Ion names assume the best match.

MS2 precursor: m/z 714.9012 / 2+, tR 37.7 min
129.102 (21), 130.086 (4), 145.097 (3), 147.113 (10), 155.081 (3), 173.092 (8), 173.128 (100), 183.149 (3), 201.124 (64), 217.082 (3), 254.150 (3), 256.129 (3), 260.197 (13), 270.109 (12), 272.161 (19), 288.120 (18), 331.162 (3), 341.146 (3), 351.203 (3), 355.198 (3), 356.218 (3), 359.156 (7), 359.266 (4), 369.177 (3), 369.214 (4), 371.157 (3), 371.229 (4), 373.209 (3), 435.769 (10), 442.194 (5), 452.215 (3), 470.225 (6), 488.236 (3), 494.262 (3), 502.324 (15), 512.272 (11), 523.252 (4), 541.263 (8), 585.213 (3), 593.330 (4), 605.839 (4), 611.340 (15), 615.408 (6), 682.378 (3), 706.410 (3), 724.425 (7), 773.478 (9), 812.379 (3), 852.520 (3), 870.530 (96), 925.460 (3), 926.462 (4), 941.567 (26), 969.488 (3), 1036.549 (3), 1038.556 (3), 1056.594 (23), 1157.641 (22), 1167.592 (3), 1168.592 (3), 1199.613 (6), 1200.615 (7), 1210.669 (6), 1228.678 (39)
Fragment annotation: 147.113 [y1], 260.197 [y2], 359.266 [y3], 502.324 [y4], 615.408 [y5], 773.478 [y7], 870.530 [y8], 435.769 [y8(2+)], 941.567 [y9], 1056.594 [y10], 1157.641 [y11], 1228.678 [y12], 201.124 [b2], 272.161 [b3], 373.209 [b4], 488.236 [b5], 129.102 [y1-H2O], 130.086 [y1-NH3], 852.520 [y8-H2O], 1210.669 [y12-H2O], 605.839 [y12-H2O(2+)], 254.150 [b3-H2O], 355.198 [b4-H2O], 470.225 [b5-H2O], 541.263 [b6-H2O], 173.128 [a2], 145.097 [int. AT-CO], 155.081 [int. PG], 173.092 [int. AT], 217.082 [int. TD], 256.129 [int. PGT], 270.109 [int. ATD-H2O], 288.120 [int. ATD], 341.146 [int. DAPG], 356.218 [int. IE(+14.02)V], 359.156 [int. ATDA], 369.214 [int. PGTI], 512.272 [int. PGTIE(+14.02)], 611.340 [int. PGTIE(+14.02)V]
Possible identities:
* TVATDAPGTIE(+14.02)VLK | probable
Monoisotopic mass: 1427.7872 Da
Error: +0.5 ppm
Backbone bonds with an ion: 11 of 13
Stretches of unproven order: T1-V2, G8-T9

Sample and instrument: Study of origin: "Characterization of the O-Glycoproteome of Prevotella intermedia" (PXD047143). The analysed material came from Prevotella intermedia ATCC 25611 = DSM 20706. Conditions of this sample: strain: ATCC 25611. The protein sample was treated with trypsin for digestion. Tandem mass spectra were obtained on Orbitrap Fusion Lumos by means of HCD fragmentation.